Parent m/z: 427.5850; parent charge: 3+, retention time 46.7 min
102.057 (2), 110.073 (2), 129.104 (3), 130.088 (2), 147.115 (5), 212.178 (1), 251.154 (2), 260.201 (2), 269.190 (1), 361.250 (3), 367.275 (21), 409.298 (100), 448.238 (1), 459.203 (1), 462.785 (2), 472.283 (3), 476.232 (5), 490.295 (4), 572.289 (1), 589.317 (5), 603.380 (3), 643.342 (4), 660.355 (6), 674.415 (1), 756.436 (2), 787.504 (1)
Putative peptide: ENLHLALETLK (very high)
Mods: none; Formula: C57H97N15O18; Calculated monoisotopic mass: 1279.7136 Da; Precursor error: +15.3 ppm; Matched intensity: 27%; Bonds covered: 8 of 10; Observed mass: 1279.733 Da; Order taken from the database: E1-L3
Assignments: 102.057 a1, 110.073 imm H, 129.104 y1-H2O, 130.088 y1-NH3, 147.115 y1, 260.201 y2, 361.250 y3, 462.785 y8^2, 472.283 y4-H2O, 476.232 b4-H2O, 490.295 y4, 589.317 b5-H2O, 603.380 y5, 660.355 b6-H2O, 674.415 y6, 787.504 y7

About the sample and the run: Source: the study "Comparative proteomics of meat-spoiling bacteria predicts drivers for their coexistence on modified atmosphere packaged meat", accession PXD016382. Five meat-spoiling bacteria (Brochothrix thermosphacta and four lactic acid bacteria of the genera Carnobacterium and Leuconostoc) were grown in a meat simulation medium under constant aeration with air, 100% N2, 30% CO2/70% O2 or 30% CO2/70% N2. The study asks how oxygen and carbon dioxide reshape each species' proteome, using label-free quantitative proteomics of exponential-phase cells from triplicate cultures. Conditions of this sample: material: bacterial cells; medium: meat simulation medium; time: exponential growth phase. Protease for the digest: trypsin. Fragmentation: HCD; instrument: Q Exactive HF-X.